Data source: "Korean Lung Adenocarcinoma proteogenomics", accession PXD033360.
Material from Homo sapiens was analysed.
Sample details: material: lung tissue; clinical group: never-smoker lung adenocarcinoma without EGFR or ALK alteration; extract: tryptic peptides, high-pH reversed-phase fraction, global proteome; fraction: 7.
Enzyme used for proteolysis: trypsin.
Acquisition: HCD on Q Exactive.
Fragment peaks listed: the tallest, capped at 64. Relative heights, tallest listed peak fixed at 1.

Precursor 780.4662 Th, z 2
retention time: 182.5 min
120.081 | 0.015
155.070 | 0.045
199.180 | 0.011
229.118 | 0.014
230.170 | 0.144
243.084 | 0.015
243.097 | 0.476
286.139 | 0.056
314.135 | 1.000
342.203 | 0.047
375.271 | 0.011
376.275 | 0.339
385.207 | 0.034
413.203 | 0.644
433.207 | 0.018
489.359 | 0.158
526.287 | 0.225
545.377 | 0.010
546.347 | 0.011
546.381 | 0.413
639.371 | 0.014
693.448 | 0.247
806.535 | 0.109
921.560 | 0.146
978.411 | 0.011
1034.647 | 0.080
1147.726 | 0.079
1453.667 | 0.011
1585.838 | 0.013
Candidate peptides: {"(ac)-AEAVLIDLFGLK(tmt)": "very high, 99%"}
Molecular formula: C71[13C]4H123N14[15N]O20 | Error: +0.3 ppm | Intensity explained: 97% | Backbone bonds with an ion: 10 of 11 | Protein match: Purine nucleoside phosphorylase LACC1 (LACC1, Q8IV20) | Residues: 2-13
Ion assignments:
* 120.081 = immonium F
* 229.118 = internal ID
* 230.170 = whole tag
* 243.097 = b(2)
* 286.139 = a(3)
* 314.135 = b(3)
* 342.203 = internal LID
* 376.275 = y(1)
* 385.207 = a(4)
* 413.203 = b(4)
* 433.207 = internal DLFG
* 489.359 = y(2)
* 526.287 = b(5)
* 546.381 = y(3)
* 639.371 = b(6)
* 693.448 = y(4)
* 806.535 = y(5)
* 921.560 = y(6)
* 1034.647 = y(7)
* 1147.726 = y(8)